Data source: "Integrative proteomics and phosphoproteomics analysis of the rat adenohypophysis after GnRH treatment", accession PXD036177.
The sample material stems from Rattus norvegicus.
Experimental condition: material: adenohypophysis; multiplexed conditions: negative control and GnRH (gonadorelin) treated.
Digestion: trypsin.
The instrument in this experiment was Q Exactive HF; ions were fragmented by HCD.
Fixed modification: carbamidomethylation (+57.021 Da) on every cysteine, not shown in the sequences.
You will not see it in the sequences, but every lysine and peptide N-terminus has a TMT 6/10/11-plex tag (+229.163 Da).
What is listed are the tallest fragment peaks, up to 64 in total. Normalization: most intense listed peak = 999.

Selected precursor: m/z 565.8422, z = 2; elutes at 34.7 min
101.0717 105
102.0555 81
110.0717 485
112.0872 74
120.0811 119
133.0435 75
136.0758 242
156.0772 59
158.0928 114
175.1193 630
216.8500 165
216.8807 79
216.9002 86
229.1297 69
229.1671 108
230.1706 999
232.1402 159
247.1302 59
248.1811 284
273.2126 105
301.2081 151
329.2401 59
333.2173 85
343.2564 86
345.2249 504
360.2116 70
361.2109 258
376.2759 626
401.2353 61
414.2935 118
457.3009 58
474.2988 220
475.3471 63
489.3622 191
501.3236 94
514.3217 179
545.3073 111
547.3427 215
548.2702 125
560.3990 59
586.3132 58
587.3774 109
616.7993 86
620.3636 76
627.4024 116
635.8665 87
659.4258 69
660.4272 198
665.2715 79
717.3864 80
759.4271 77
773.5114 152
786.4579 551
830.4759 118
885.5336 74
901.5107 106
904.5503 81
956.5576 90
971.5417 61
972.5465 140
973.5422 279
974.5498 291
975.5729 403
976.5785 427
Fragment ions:
mz,ion
175.1193,y1 +R
345.2249,y3 +VA
717.3864,y7
830.4759,y8 +L
301.2081,b1 +A
414.2935,b2 +L
501.3236,b3 +S
786.4579,b6 +LGD
885.5336,b7 +V
956.5576,b8 +A
158.0928,y1-17
229.1297,y2-17
273.2126,a1
112.0872,imm. R-17
230.1706,whole tag
Suggested sequence: ALSLGDVAR, confident
Mods: only the fixed ones; Formula: C46[13C]4H88N13[15N]O15; Calculated monoisotopic mass: 1129.6658 Da; Share of listed intensity explained: 34%; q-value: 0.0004